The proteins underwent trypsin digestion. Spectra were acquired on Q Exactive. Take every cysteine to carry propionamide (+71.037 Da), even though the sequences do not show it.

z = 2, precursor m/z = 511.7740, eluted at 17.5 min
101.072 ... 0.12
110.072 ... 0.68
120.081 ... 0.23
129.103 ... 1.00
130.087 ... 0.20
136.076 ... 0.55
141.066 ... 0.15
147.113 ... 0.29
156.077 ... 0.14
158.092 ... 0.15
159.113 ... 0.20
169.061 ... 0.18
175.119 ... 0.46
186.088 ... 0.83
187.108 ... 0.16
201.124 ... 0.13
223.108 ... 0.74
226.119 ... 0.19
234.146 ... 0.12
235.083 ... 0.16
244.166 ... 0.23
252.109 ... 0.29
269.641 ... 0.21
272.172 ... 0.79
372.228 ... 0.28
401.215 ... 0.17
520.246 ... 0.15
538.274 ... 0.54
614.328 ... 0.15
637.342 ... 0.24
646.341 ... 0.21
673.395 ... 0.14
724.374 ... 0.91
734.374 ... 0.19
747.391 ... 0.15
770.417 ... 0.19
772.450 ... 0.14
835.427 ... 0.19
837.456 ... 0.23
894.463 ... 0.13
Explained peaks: 175.119 -> y1 +R; 272.172 -> y2 +P; 401.215 -> y3 +E; 538.274 -> y4 +H; 269.641 -> y4++; 637.342 -> y5 +V; 724.374 -> y6 +S; 837.456 -> y7 +I; 186.088 -> b2 +AN; 169.061 -> b2-NH3; 158.092 -> a2; 159.113 -> int. SV-CO; 187.108 -> int. SV; 201.124 -> int. IS; 110.072 -> H immonium
Best match: ANISVHEPR
Probability: 99%
Next best: -
Monoisotopic mass: 1021.5305 Da
Mass error: +2.9 ppm
Bonds covered: 7 of 8
Measured neutral mass: 1021.533 Da